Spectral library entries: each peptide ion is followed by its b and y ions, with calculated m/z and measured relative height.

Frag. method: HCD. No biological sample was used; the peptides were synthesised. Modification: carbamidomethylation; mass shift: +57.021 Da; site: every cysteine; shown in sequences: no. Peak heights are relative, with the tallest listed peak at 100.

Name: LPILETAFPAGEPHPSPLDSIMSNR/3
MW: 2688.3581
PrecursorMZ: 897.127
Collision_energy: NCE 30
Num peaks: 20
175.119 9 y(1)
211.144 64 b(2)
324.228 45 b(3)
376.194 5 y(3)
437.312 6 b(4)
566.355 7 b(5)
677.333 7 y(12)(2+)
707.350 22 y(6)
725.859 27 y(13)(2+)
818.891 6 y(15)(2+)
902.936 100 y(17)(2+)
976.470 38 y(18)(2+)
1032.514 23 y(9)
1062.513 40 y(20)(2+)
1119.546 8 y(10)
1127.034 18 y(21)(2+)
1183.576 26 y(22)(2+)
1216.599 81 y(11)
1240.118 6 y(23)(2+)
1450.711 19 y(13)

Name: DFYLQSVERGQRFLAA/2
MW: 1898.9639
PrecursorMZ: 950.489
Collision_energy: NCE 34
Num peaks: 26
161.092 5 y(2)
263.103 34 b(2)
274.176 1 y(3)
426.166 47 b(3)
459.767 21 y(8)(2+)
524.288 1 y(9)(2+)
539.250 12 b(4)
573.823 2 y(10)(2+)
577.346 4 y(5)
617.339 5 y(11)(2+)
667.309 3 b(5)
681.368 5 y(12)(2+)
705.404 3 y(6)
737.910 4 y(13)(2+)
740.371 18 b(12)(2+)
762.426 15 y(7)
813.905 5 b(13)(2+)
819.442 5 y(14)(2+)
870.447 8 b(14)(2+)
892.976 100 y(15)(2+)
905.965 11 b(15)(2+)
918.527 6 y(8)
1138.553 4 b(9)
1146.638 2 y(10)
1233.670 2 y(11)
1323.633 2 b(11)

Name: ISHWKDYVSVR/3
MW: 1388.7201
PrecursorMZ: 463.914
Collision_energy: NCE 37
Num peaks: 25
175.119 43 y(1)
181.113 1 y(3)(2+)
201.123 5 b(2)
230.648 1 y(4)(2+)
274.187 10 y(2)
312.179 1 y(5)(2+)
326.682 1 b(5)(2+)
338.182 12 b(3)
361.219 100 y(3)
369.693 1 y(6)(2+)
384.195 1 b(6)(2+)
433.740 3 y(7)(2+)
460.288 44 y(4)
465.727 1 b(7)(2+)
524.262 3 b(4)
526.780 2 y(8)(2+)
558.777 1 b(9)(2+)
595.309 5 y(9)(2+)
623.351 43 y(5)
638.825 3 y(10)(2+)
738.378 31 y(6)
767.383 2 b(6)
866.473 23 y(7)
930.447 1 b(7)
1052.552 25 y(8)

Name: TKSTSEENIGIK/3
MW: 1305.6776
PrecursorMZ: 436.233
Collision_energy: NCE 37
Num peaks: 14
147.113 100 y(1)
230.150 26 b(2)
260.197 24 y(2)
317.182 7 b(3)
317.218 100 y(3)
418.230 11 b(4)
430.302 41 y(4)
505.262 11 b(5)
544.345 30 y(5)
634.304 6 b(6)
673.388 22 y(6)
763.347 3 b(7)
802.430 3 y(7)
877.390 8 b(8)

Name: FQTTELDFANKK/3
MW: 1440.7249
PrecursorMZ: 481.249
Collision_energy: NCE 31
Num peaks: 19
147.113 45 y(1)
275.208 12 y(2)
276.134 57 b(2)
304.182 35 y(5)(2+)
361.695 16 y(6)(2+)
377.182 10 b(3)
389.251 27 y(3)
418.237 15 y(7)(2+)
460.288 55 y(4)
478.230 7 b(4)
482.759 14 y(8)(2+)
533.282 37 y(9)(2+)
583.806 100 y(10)(2+)
607.356 78 y(5)
647.836 12 y(11)(2+)
722.383 81 y(6)
835.467 41 y(7)
964.510 44 y(8)
1065.557 13 y(9)

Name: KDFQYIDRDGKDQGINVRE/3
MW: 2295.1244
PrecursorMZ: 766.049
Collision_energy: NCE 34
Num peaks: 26
148.060 20 y(1)
244.129 30 b(2)
304.162 6 y(2)
391.198 9 b(3)
403.230 10 y(3)
408.222 7 y(7)(2+)
517.273 8 y(4)
558.294 7 y(10)(2+)
591.283 9 b(9)(2+)
682.320 6 b(5)
687.378 28 y(6)
693.858 60 y(12)(2+)
741.355 10 b(12)(2+)
751.371 51 y(13)(2+)
795.404 6 b(6)
807.913 44 y(14)(2+)
815.437 100 y(7)
889.445 68 y(15)(2+)
890.437 18 b(15)(2+)
930.464 33 y(8)
953.474 40 y(16)(2+)
1027.009 52 y(17)(2+)
1084.522 55 y(18)(2+)
1115.580 42 y(10)
1230.607 7 y(11)
1238.580 12 b(10)